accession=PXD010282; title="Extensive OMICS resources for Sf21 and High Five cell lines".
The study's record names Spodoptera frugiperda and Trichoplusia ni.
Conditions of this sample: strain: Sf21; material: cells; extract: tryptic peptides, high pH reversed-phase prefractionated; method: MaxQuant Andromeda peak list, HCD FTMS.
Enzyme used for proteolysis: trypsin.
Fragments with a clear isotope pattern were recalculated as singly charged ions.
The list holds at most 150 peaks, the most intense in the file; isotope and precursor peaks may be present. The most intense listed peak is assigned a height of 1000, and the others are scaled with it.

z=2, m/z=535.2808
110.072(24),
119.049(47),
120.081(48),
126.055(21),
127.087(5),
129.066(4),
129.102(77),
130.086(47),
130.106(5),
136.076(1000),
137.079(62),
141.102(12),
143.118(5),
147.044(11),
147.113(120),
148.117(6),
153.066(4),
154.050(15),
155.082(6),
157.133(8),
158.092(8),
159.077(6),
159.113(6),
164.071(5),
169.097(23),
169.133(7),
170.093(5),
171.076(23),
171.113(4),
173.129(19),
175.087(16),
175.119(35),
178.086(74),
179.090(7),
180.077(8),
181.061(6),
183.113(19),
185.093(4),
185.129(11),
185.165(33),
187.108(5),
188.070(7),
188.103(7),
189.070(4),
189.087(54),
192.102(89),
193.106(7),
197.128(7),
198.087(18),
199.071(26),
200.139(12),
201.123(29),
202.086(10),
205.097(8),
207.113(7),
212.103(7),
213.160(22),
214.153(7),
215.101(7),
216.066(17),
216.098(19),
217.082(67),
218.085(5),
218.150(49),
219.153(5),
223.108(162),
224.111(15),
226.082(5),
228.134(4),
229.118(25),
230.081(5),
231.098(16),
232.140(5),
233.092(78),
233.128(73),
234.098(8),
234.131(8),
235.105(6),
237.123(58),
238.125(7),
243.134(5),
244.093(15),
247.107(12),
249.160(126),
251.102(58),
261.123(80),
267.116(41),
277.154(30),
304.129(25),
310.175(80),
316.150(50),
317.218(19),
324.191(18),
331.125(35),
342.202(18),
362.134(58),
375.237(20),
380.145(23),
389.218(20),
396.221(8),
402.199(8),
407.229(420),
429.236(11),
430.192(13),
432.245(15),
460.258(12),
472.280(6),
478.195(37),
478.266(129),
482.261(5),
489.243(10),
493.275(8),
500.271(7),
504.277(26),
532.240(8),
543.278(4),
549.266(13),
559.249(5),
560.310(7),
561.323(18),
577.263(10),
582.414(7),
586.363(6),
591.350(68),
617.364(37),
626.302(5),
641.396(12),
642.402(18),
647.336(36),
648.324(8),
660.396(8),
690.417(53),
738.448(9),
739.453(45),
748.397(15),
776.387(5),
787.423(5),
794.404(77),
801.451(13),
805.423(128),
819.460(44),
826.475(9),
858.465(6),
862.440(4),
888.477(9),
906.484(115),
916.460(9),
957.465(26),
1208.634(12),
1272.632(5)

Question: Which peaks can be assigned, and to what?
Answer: y1+ at 147.113, y2+ at 310.175, y3+ at 407.229, y4+ at 478.266, y5+ at 591.350, y6+ at 690.417, y7+ at 819.460, y8+ at 906.484, b2+ at 251.102, b3+ at 380.145, y1-H2O+ at 129.102, y1-NH3+ at 130.086, y3-H2O+ at 389.218, y4-H2O+ at 460.258, y7-H2O+ at 801.451, y8-H2O+ at 888.477, b2-H2O+ at 233.092, b3-H2O+ at 362.134, a2+ at 223.108, int AP-CO at 141.102, int LA-CO at 157.133, int AP at 169.097, int LA at 185.129, int VL-CO at 185.165, int SE-CO at 189.087, int SE-H2O at 199.071, int EV-CO at 201.123, int VL at 213.160, int SE at 217.082, int EV at 229.118, int PY-CO at 233.128, int PY at 261.123, int SEV at 316.150, int EVL-H2O at 324.191, int EVL at 342.202, int SEVL at 429.236, Y immonium at 136.076, y1-H2O+ 13C at 130.106, Y immonium 13C at 137.079, y1+ 13C at 148.117, int SE 13C at 218.085, a2+ 13C at 224.111, b2-H2O+ 13C at 234.098, int PY-CO 13C at 234.131

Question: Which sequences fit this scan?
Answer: YSEVLAPYK [near certain]

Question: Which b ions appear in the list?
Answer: b2 and b3.

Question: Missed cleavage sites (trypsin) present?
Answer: Count: 0.

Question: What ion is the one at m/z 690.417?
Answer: m/z 690.417 represents y6+, namely the last 6 residues (VLAPYK), charge 1+.